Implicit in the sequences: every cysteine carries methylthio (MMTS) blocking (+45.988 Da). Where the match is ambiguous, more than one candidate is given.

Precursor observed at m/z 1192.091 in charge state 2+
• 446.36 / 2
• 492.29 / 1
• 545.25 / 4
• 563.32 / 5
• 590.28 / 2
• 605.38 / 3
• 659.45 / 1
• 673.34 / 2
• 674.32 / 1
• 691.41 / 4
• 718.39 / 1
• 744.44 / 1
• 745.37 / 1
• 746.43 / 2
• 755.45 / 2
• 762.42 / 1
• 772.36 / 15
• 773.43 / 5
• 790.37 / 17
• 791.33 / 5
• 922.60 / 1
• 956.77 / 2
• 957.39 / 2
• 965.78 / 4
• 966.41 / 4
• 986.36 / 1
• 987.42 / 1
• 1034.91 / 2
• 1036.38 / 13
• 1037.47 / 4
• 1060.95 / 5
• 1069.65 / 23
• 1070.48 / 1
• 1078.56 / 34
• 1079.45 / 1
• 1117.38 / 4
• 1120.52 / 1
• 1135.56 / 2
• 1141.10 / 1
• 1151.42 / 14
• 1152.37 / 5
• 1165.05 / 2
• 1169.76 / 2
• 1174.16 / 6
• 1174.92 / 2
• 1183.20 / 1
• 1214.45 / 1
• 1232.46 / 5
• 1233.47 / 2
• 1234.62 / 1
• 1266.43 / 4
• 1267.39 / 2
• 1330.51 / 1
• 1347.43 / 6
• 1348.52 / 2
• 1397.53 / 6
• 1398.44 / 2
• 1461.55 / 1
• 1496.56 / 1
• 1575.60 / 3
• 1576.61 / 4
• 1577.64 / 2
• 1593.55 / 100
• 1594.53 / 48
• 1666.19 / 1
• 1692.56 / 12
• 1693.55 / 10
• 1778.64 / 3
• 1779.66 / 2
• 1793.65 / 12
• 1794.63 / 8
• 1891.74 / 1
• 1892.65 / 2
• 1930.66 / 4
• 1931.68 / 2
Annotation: 605.38: y5 | 1036.38: y9 | 1151.42: y10 +D | 1266.43: y11 +D | 1397.53: y12 +M | 1593.55: y14 +PV | 1692.56: y15 +V | 1793.65: y16 +T | 1930.66: y17 +H | 965.78: y17(2+) | 1078.56: y19(2+) +PQ | 1135.56: y20(2+) +N | 691.41: b6 | 790.37: b7 +V | 1117.38: b10 +PVM | 1232.46: b11 +D | 1347.43: b12 +D | 1461.55: b13 +N | 1778.64: b16 +GFI | 1575.60: y14-H2O | 1576.61: y14-NH3 | 956.77: y17-H2O(2+) | 1069.65: y19-H2O(2+) | 673.34: b6-H2O | 772.36: b7-H2O | 791.33: b7+i | 1037.47: y9+i | 1152.37: y10+i | 1233.47: b11+i | 1267.39: y11+i | 1348.52: b12+i | 1398.44: y12+i | 1577.64: y14-NH3+i | 1594.53: y14+i | 1693.55: y15+i | 1779.66: b16+i | 1794.63: y16+i | 1931.68: y17+i
Peptide candidates: {"LNPQHTVPVMDDNGFILTESR": "99%"}
Intensity explained: 84%
Measured neutral mass: 2382.167 Da

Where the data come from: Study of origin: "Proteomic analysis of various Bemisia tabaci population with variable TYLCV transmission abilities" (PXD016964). The sample under study is from Bemisia tabaci. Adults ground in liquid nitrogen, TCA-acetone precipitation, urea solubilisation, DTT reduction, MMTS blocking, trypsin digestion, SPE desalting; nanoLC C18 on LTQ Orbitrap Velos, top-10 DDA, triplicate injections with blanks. Sample conditions: material: whole adult insects; medium: cotton seedlings. Protease used: trypsin. The spectra were recorded on LTQ Orbitrap Velos. Fragment m/z values are accurate only to about 0.5.